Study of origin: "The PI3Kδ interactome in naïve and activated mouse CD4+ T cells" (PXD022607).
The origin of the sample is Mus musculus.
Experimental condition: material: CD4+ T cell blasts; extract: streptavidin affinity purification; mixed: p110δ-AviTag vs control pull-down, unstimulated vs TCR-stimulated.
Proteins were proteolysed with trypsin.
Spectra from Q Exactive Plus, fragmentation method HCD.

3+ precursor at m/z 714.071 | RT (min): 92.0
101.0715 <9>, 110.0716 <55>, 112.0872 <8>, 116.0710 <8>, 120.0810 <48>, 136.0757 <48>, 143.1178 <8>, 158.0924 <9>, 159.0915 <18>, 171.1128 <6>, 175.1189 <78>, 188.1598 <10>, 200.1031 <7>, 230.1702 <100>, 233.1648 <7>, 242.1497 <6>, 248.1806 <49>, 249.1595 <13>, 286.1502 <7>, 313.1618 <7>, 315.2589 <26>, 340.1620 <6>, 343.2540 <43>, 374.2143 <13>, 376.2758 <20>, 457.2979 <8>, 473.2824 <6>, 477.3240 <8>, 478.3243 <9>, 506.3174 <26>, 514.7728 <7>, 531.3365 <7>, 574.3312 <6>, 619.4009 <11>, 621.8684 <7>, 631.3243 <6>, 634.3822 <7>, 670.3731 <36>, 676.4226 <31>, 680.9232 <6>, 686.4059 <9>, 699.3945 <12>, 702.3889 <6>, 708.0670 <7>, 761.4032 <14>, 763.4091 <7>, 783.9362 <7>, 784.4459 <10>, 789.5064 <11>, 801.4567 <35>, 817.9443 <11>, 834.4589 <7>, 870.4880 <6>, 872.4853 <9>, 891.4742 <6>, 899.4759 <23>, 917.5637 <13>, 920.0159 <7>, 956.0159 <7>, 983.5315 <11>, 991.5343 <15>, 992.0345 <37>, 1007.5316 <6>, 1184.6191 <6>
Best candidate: [+229.1629]-LYIGLAGLATDVQTVAQR with a sodium ion in place of a proton (+21.982 Da) (unlocalised)
Est. probability: 90%
Annotation:
101.0715 <9> <Q immonium>, 110.0716 <55> <?>, 112.0872 <8> <R-17 immonium>, 116.0710 <8> <?>, 120.0810 <48> <?>, 136.0757 <48> <Y immonium>, 143.1178 <8> <internal IG-28>, 158.0924 <9> <y1-17>, 159.0915 <18> <?>, 171.1128 <6> <internal IG>, 175.1189 <78> <y1>, 188.1598 <10> <?>, 200.1031 <7> <internal AQ>, 230.1702 <100> <cleaved tag>, 233.1648 <7> <?>, 242.1497 <6> <internal GLA>, 248.1806 <49> <?>, 249.1595 <13> <?>, 286.1502 <7> <y2-17>, 313.1618 <7> <?>, 315.2589 <26> <a1>, 340.1620 <6> <?>, 343.2540 <43> <b1>, 374.2143 <13> <y3>, 376.2758 <20> <?>, 457.2979 <8> <?>, 473.2824 <6> <y4>, 477.3240 <8> <?>, 478.3243 <9> <a2>, 506.3174 <26> <b2>, 514.7728 <7> <?>, 531.3365 <7> <?>, 574.3312 <6> <y5>, 619.4009 <11> <b3>, 621.8684 <7> <?>, 631.3243 <6> <?>, 634.3822 <7> <?>, 670.3731 <36> <?>, 676.4226 <31> <b4>, 680.9232 <6> <?>, 686.4059 <9> <?>, 699.3945 <12> <?>, 702.3889 <6> <y6>, 708.0670 <7> <parent-18^3+>, 761.4032 <14> <y15^2+>, 763.4091 <7> <?>, 783.9362 <7> <?>, 784.4459 <10> <?>, 789.5064 <11> <b5>, 801.4567 <35> <y7>, 817.9443 <11> <y16^2+>, 834.4589 <7> <?>, 870.4880 <6> <?>, 872.4853 <9> <?>, 891.4742 <6> <?>, 899.4759 <23> <y17^2+>, 917.5637 <13> <b7>, 920.0159 <7> <?>, 956.0159 <7> <?>, 983.5315 <11> <?>, 991.5343 <15> <?>, 992.0345 <37> <?>, 1007.5316 <6> <?>, 1184.6191 <6> <?>